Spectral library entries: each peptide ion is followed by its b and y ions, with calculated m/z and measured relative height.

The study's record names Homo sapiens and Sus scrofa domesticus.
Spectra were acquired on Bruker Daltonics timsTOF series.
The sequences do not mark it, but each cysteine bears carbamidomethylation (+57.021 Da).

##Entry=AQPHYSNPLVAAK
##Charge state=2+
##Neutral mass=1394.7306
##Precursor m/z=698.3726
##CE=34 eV
289.187 [96%] "y3"
598.392 [20%] "y6"
684.310 [55%] "b6"
712.435 [9%] "y7"
798.353 [56%] "b7"
799.467 [43%] "y8"
962.531 [100%] "y9"
1008.490 [13%] "b9"
1099.589 [37%] "y10"
1178.595 [53%] "b11"
1196.642 [53%] "y11"

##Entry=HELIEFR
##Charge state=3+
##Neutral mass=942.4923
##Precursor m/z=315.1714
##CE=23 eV
267.109 [98%] "b2"
322.187 [64%] "y2"
380.193 [64%] "b3"
451.230 [100%] "y3"
493.277 [19%] "b4"
564.314 [19%] "y4"

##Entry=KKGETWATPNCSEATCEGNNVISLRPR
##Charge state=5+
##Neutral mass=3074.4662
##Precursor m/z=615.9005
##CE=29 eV
272.172 [71%] "y2"
477.796 [100%] "y8++"
534.817 [75%] "y9++"
563.328 [70%] "y10++"
627.849 [70%] "y11++"
680.819 [50%] "b12++"
707.865 [80%] "y12++"
730.388 [41%] "b6"
741.473 [50%] "y6"
745.341 [54%] "b13++"
758.388 [83%] "y13++"
780.859 [58%] "b14++"
793.907 [50%] "y14++"
801.425 [61%] "b7"
902.473 [33%] "b8"
911.398 [35%] "b16++"
981.960 [81%] "y17++"
999.526 [70%] "b9"
1560.711 [9%] "b14"

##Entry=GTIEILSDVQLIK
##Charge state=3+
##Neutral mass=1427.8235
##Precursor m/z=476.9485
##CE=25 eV
260.197 [11%] "y2"
272.160 [60%] "b3"
358.221 [73%] "y6++"
401.203 [96%] "b4"
501.340 [100%] "y4"
514.287 [99%] "b5"
600.408 [86%] "y5"
627.371 [29%] "b6"
715.435 [12%] "y6"
802.467 [81%] "y7"
829.430 [38%] "b8"
915.551 [75%] "y8"
1028.635 [24%] "y9"

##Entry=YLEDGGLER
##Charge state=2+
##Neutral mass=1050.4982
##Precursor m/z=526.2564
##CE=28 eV
277.155 [45%] "b2"
406.197 [21%] "b3"
474.267 [25%] "y4"
521.224 [15%] "b4"
531.289 [17%] "y5"
646.315 [88%] "y6"
775.358 [100%] "y7"
888.442 [34%] "y8"

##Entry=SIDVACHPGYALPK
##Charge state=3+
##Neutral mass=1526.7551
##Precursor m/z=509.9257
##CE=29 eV
244.166 [100%] "y2"
316.150 [9%] "b3"
357.250 [63%] "y3"
373.216 [69%] "y7++"
486.256 [28%] "b5"
521.761 [86%] "y9++"
606.813 [98%] "y11++"
664.327 [93%] "y12++"
745.424 [24%] "y7"
882.483 [30%] "y8"
1042.514 [27%] "y9"
1113.551 [10%] "y10"